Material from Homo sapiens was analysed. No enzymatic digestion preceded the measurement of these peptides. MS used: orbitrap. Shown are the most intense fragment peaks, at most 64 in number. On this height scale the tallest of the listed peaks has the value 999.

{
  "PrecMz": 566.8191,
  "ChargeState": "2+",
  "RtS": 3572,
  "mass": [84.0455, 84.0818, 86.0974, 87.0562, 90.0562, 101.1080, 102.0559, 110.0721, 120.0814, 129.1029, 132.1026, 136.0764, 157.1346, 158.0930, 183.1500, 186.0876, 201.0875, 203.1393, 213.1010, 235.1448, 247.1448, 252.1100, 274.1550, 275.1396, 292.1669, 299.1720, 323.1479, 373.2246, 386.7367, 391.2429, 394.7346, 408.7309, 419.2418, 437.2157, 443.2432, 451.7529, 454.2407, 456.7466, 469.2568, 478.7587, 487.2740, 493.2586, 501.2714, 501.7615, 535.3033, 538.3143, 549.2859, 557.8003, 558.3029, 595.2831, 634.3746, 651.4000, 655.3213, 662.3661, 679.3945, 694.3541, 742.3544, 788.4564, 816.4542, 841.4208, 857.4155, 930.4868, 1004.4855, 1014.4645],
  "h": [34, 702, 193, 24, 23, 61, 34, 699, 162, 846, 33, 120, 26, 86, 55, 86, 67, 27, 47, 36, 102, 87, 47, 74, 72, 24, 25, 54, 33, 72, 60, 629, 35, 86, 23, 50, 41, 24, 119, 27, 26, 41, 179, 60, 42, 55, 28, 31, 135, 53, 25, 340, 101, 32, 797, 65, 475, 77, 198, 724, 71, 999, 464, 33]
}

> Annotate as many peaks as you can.
132.1026: y(1), 203.1393: y(2), 454.2407: y(4), 419.2418: b(3), 679.3945: b(5), 816.4542: b(6), 408.7309: b(6)^2, 501.2714: b(8)^2, 299.1720: y(3)-H2O, 437.2157: y(4)-NH3, 549.2859: b(4)-NH3, 662.3661: b(5)-NH3, 456.7466: b(7)-H2O^2, 391.2429: a(3), 651.4000: a(5), 788.4564: a(6), 558.3029: precursor-NH3^2, 158.0930: internal NA-CO, 186.0876: internal NA, 247.1448: internal VF, 252.1100: internal HN, 323.1479: internal HNA, 86.0974: imm. L/I, 87.0562: imm. N, 110.0721: imm. H, 120.0814: imm. F, 136.0764: imm. Y

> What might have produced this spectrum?
RYVFIHNAI
P(correct): 99%
Likely co-fragmented peptide: KYVSGEFRF (2+), giving 292.1669: b(2), 469.2568: y(3), 655.3213: y(5), 742.3544: y(6), 841.4208: y(7), 1004.4855: y(8)